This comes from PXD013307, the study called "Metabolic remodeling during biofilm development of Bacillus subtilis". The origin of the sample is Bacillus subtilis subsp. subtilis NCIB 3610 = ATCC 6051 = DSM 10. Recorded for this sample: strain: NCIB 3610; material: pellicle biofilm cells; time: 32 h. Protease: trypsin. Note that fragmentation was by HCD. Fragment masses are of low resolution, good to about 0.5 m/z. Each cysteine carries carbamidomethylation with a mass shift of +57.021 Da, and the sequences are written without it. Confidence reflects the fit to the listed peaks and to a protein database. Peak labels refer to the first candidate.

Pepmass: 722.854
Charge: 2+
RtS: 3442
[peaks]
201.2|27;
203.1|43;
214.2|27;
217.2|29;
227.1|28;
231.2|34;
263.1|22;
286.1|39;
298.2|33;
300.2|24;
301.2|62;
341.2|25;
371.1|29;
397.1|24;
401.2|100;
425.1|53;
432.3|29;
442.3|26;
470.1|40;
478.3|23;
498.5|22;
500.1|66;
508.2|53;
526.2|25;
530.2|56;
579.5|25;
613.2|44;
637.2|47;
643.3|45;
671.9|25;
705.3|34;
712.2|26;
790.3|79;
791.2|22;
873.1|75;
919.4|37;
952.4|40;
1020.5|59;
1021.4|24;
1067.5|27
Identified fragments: 227.1 [b2], 298.2 [a3], 397.1 [a4], 401.2 [y3], 425.1 [b4], 508.2 [b5-18], 526.2 [b5], 530.2 [y4], 643.3 [y5], 790.3 [y6], 791.2 [y6 13C], 919.4 [y7], 1020.5 [y8], 1021.4 [y8 13C]
ID: (pyro)-QDVVTEFLEPER
Assignment confidence: 0.99
Theoretical neutral mass: 1443.6882 Da
Bond coverage: 7 of 11
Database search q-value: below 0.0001
Protein match: Porphobilinogen deaminase (hemC, P16616)
Precursor neutral mass: 1443.693 Da